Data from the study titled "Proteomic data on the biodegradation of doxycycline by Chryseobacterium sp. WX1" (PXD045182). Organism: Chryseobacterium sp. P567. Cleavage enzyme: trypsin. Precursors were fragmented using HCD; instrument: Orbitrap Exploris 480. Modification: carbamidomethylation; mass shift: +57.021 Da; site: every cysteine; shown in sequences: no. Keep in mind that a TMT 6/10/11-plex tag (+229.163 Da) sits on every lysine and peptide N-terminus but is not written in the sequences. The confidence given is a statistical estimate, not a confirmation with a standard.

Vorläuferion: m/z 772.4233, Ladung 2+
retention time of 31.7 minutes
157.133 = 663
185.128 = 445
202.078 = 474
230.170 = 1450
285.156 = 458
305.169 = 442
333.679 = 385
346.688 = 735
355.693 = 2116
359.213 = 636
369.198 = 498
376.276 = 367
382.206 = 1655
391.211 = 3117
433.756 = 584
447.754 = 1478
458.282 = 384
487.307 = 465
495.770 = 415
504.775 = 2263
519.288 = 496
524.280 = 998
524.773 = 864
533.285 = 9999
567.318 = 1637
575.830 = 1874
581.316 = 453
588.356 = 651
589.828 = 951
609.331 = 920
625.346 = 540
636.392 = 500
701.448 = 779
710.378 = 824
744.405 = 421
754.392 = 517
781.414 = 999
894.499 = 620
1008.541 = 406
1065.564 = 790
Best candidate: QNHTALNGIALY
Match probability: 99%
Molecular formula: C66[13C]4H111N18[15N]O20 | Calculated mass: 1542.8357 Da | Mass error: -2.4 ppm | Explained intensity: 58% | Backbone bonds with an ion: 8 of 11 | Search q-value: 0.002 | Protein match: Glucokinase (EU348_16205, A0A411DQJ4) | Order not shown by the fragments: Q1-H3, L11-Y12
Explained peaks:
157.133 = 663 "internal AL-CO"
185.128 = 445 "internal AL"
202.078 = 474 "?"
230.170 = 1450 "tag ion"
285.156 = 458 "internal LNG"
305.169 = 442 "?"
333.679 = 385 "?"
346.688 = 735 "?"
355.693 = 2116 "?"
359.213 = 636 "?"
369.198 = 498 "?"
376.276 = 367 "?"
382.206 = 1655 "?"
391.211 = 3117 "?"
433.756 = 584 "?"
447.754 = 1478 "b6 2+"
458.282 = 384 "?"
487.307 = 465 "?"
495.770 = 415 "b7-H2O 2+"
504.775 = 2263 "b7 2+"
519.288 = 496 "?"
524.280 = 998 "b8-H2O 2+"
524.773 = 864 "b8-NH3 2+"
533.285 = 9999 "b8 2+"
567.318 = 1637 "?"
575.830 = 1874 "?"
581.316 = 453 "b9-NH3 2+"
588.356 = 651 "?"
589.828 = 951 "b9 2+"
609.331 = 920 "b3"
625.346 = 540 "b10 2+"
636.392 = 500 "?"
701.448 = 779 "?"
710.378 = 824 "b4"
744.405 = 421 "?"
754.392 = 517 "?"
781.414 = 999 "b5"
894.499 = 620 "b6"
1008.541 = 406 "b7"
1065.564 = 790 "b8"